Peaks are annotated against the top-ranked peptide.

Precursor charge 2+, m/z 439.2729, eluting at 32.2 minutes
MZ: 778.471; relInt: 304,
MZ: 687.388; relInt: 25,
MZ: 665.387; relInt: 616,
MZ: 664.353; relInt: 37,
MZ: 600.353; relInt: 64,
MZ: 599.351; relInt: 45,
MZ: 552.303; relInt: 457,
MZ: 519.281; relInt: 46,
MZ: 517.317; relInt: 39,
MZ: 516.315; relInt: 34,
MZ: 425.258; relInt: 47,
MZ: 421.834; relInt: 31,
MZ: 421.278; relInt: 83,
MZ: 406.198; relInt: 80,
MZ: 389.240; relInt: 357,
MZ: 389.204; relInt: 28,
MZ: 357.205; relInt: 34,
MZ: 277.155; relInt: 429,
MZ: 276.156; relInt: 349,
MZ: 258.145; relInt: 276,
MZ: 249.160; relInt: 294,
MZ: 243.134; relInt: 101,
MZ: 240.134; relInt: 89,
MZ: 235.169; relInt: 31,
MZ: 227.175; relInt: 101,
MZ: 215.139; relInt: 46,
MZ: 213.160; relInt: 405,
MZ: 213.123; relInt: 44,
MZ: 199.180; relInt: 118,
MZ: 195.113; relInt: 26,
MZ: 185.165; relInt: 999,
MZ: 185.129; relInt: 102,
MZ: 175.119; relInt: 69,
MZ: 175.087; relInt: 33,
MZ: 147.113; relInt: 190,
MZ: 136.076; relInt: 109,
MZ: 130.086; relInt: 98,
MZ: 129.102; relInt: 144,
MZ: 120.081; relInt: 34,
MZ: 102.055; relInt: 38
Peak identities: 102.055 (Imm-E), 129.102 (y1-H2O), 130.086 (y1-NH3), 136.076 (Imm-Y), 147.113 (y1), 185.165 (a2), 199.180 (internal LI-CO), 213.160 (b2), 215.139 (internal IE-CO), 227.175 (internal LI), 243.134 (internal IE), 249.160 (internal IY-CO), 258.145 (y2-H2O), 276.156 (y2), 277.155 (internal IY), 389.240 (y3), 406.198 (internal YIE), 519.281 (internal IYIE), 552.303 (y4), 665.387 (y5), 778.471 (y6)
Putative peptide: VLIYIEK (prob. 99%)
Mods: none
Chemical formula: C43H72N8O11
Error: -0.9 ppm
Explained intensity: 86%
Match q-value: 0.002
Protein match: Pregnancy zone protein (Pzp, Q61838)
Position in protein: 1434-1440
Observed mass: 876.531 Da
Specificity: one end was not made by the enzyme
Residues whose order the peaks leave open: none

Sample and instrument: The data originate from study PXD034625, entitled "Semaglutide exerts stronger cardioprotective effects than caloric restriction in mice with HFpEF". The sample analysed here came from Mus musculus. Conditions of this sample: material: blood plasma. The enzyme used for digestion was trypsin. Spectra were acquired by HCD fragmentation.